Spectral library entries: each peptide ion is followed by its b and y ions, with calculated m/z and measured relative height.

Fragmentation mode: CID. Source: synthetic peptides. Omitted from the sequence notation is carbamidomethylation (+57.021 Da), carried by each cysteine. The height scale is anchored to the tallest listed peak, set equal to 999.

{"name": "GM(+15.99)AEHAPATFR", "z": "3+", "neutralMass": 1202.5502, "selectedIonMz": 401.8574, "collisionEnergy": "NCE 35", "productMz": [161.597,175.119,205.064,212.121,247.640,271.605,276.101,296.166,307.124,322.187,331.685,355.650,391.169,405.144,423.235,441.692,494.272,500.254,515.227,542.203,573.772,591.325,613.240,662.362,710.293,781.330,799.421,882.377,928.464], "RelativeIntensity": [1,9,69,9,1,18,25,286,90,23,34,31,35,2,60,9,45,999,5,31,22,152,83,13,1,4,1,1,1], "assignment": ["y2++","y1","b2","y3++","y4++","b5++","b3","y5++","b6++","y2","y6++","b7++","b8++","b4","y3","b9++","y4","y9++","b10++","b5","y10++","y5","b6","y6","b7","b8","y7","b9","y8"]}

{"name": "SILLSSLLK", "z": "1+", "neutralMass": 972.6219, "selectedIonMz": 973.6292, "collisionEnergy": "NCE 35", "productMz": [314.207,373.281,427.292,460.313,514.324,547.345,601.356,660.429,714.440,773.513,827.524,886.597], "RelativeIntensity": [168,181,226,340,297,999,325,707,410,503,233,15], "assignment": ["b3","y3","b4","y4","b5","y5","b6","y6","b7","y7","b8","y8"]}

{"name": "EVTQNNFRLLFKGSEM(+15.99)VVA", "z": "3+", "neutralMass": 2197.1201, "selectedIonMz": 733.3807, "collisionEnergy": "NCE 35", "productMz": [229.118,288.192,330.166,435.227,458.225,492.247,495.244,548.789,551.786,564.270,572.267,605.331,608.328,651.302,681.862,683.382,686.310,708.323,745.909,756.916,774.420,817.936,833.379,836.418,870.959,882.457,934.988,955.975,983.487,985.512,989.480,1005.509,1055.043,1096.571,1102.564,1209.655,1215.648,1362.716,1490.811], "RelativeIntensity": [2,2,2,4,4,3,5,4,11,4,4,8,29,10,29,21,10,24,17,8,4,21,9,18,17,31,9,258,17,34,5,999,29,3,2,4,4,4,1], "assignment": ["b2","y3","b3","y4","b4","y9++","b8++","y10++","b9++","y5","b5","y11++","b10++","y6","b11++","y12++","b6","y7","b12++","y13++","b13++","b14++","b7","y8","y15++","b15++","y16++","b16++","y9","y17++","b8","b17++","b18++","y10","b9","y11","b10","b11","b12"]}

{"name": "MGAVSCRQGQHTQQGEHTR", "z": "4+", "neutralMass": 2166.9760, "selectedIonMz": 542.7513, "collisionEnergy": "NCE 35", "productMz": [175.119,181.428,189.069,200.435,207.116,243.121,260.106,276.167,300.148,319.490,359.175,364.178,365.176,381.673,413.226,426.869,428.207,438.533,446.207,469.556,474.213,478.731,481.219,521.589,523.905,542.912,547.260,574.933,585.927,599.290,603.943,606.237,606.772,611.290,631.613,636.966,639.800,657.296,665.295,703.830,721.325,727.348,762.339,781.880,785.354,813.865,855.407,861.896,878.386,890.397,905.411,947.419,954.946,956.454,1075.477,1093.513], "RelativeIntensity": [4,1,56,1,6,2,137,9,6,1,30,4,7,1,40,8,8,4,9,6,5,60,7,26,23,1,7,109,16,63,999,23,23,3,70,716,22,7,22,10,7,34,2,3,10,10,19,6,11,2,16,2,4,11,3,2], "assignment": ["y1","y4+++","b2","y5+++","y3++","y6+++","b3","y2","y5++","y8+++","b4","y6++","y9+++","b7++","y3","y11+++","y7++","b12+++","b5","y12+++","b9++","y8++","b13+++","y13+++","b14+++","b15+++","y9++","y14+++","b16+++","y5","y15+++","b6","b11++","y10++","b17+++","y16+++","y11++","b12++","b18+++","y12++","b13++","y6","b7","y13++","b14++","b15++","y7","y14++","b16++","b8","y15++","b9","y16++","y8","b10","y9"]}